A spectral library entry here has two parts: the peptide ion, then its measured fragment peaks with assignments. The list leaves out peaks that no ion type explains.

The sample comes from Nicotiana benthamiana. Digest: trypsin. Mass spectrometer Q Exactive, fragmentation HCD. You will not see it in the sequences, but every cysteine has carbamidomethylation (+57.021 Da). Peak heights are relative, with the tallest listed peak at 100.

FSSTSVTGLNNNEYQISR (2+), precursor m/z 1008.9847
175.119 = 9% = y1
235.107 = 9% = b2
262.151 = 20% = y2
304.129 = 7% = b3-H2O
375.235 = 12% = y3
405.180 = 5% = b4-H2O
492.210 = 7% = b5-H2O
503.294 = 10% = y4
510.226 = 4% = b5
591.280 = 5% = b6-H2O
666.357 = 13% = y5
795.398 = 9% = y6
909.454 = 11% = y7
1023.490 = 19% = y8
1137.526 = 54% = y9
1250.602 = 15% = y10
1290.598 = 8% = y11-NH3
1307.629 = 68% = y11
1391.653 = 15% = y12-NH3
1408.677 = 100% = y12
1507.745 = 18% = y13
1594.792 = 12% = y14
1595.782 = 13% = y14 iso1
1677.796 = 8% = y15-H2O
Match probability: 0.99

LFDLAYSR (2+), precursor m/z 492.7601
158.092 = 7% = y1-NH3
175.119 = 31% = y1
185.128 = 5% = LA internal
201.122 = 6% = DL-CO internal
229.118 = 6% = DL internal
233.164 = 50% = a2
235.106 = 3% = AY internal
245.123 = 3% = y2-NH3
261.158 = 12% = b2
262.153 = 3% = y2
263.103 = 5% = FD internal
300.155 = 5% = DLA internal
376.187 = 15% = b3
408.189 = 4% = y3-NH3
425.214 = 10% = y3
496.251 = 25% = y4
609.335 = 38% = y5
724.360 = 100% = y6
871.428 = 29% = y7
Match probability: 0.99

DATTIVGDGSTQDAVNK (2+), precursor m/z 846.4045
159.076 = 5% = a2
185.092 = 8% = TT-H2O internal
187.071 = 11% = b2
187.144 = 7% = TI-CO internal
197.128 = 3% = TI-H2O internal
203.102 = 2% = TT internal
215.139 = 8% = TI internal
244.129 = 4% = y2-NH3
261.155 = 19% = y2
270.107 = 12% = b3-H2O
288.118 = 8% = b3
327.130 = 6% = TQD-H2O internal
345.140 = 4% = TQD internal
360.227 = 6% = y3
371.155 = 72% = b4-H2O
389.166 = 12% = b4
431.261 = 14% = y4
474.257 = 6% = a5
484.239 = 48% = b5-H2O
502.250 = 14% = b5
546.287 = 8% = y5
583.310 = 7% = b6-H2O
595.784 = 4% = y12++
601.318 = 5% = b6
674.350 = 7% = y6
775.397 = 7% = y7
862.430 = 7% = y8
919.447 = 27% = y9
1034.474 = 17% = y10
1073.490 = 5% = y11-H2O
1074.475 = 6% = y11-NH3
1091.492 = 100% = y11
1172.544 = 6% = y12-H2O
1190.562 = 91% = y12
1303.647 = 15% = y13
1404.692 = 6% = y14
Match probability: 0.99